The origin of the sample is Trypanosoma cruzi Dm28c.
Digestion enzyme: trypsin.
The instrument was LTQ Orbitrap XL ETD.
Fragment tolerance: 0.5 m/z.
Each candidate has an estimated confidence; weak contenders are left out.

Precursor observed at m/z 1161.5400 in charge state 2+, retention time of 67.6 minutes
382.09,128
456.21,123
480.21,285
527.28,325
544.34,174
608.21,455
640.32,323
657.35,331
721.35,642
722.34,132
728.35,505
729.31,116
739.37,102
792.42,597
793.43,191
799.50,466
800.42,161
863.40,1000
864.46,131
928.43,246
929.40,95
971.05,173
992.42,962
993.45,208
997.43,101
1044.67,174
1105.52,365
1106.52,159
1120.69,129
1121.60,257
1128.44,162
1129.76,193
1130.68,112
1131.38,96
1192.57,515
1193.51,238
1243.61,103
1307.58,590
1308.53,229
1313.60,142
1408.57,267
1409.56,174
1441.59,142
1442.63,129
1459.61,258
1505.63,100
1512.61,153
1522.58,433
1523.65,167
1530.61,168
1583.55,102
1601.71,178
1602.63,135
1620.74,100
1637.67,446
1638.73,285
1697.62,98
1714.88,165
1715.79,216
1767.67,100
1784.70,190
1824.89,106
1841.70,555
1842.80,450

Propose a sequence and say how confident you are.
1. YAFVGFDNTDSLEAALQM[Oxidation]TGR - 0.99

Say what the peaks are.
382.09: b3+
480.21: y4+
544.34: y10-H2O++
608.21: y5+
657.35: a6+
721.35: y6+
722.34: y6+ isotope
792.42: y7+
793.43: y7+ isotope
863.40: y8+
864.46: y8+ isotope
971.05: y18++
992.42: y9+
993.45: y9+ isotope
997.43: b9-H2O+
1044.67: y19++
1105.52: y10+
1106.52: y10+ isotope
1192.57: y11+
1193.51: y11+ isotope
1307.58: y12+
1308.53: y12+ isotope
1313.60: b12-NH3+
1408.57: y13+
1409.56: y13+ isotope
1441.59: b13-H2O+
1442.63: b13-H2O+ isotope
1459.61: b13+
1505.63: y14-NH3+
1512.61: b14-H2O+
1522.58: y14+
1523.65: y14+ isotope
1530.61: b14+
1601.71: b15+
1602.63: b15+ isotope
1620.74: y15-NH3+
1637.67: y15+
1638.73: y15+ isotope
1714.88: b16+
1715.79: b16+ isotope
1767.67: y16-NH3+
1784.70: y16+
1824.89: b17-H2O+
1841.70: y17+

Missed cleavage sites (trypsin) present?
There are none.

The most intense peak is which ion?
m/z 863.40 is assigned as y8+, that is, the last 8 residues (AALQMTGR), charge 1+.

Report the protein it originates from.
RRM domain-containing protein (TCDM_05498, V5BN95), residues 156 to 176.

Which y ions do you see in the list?
y4, y5, y6, y7, y8, y9, y10, y11, y12, y13, y14, y15, y16, y17, y18 and y19.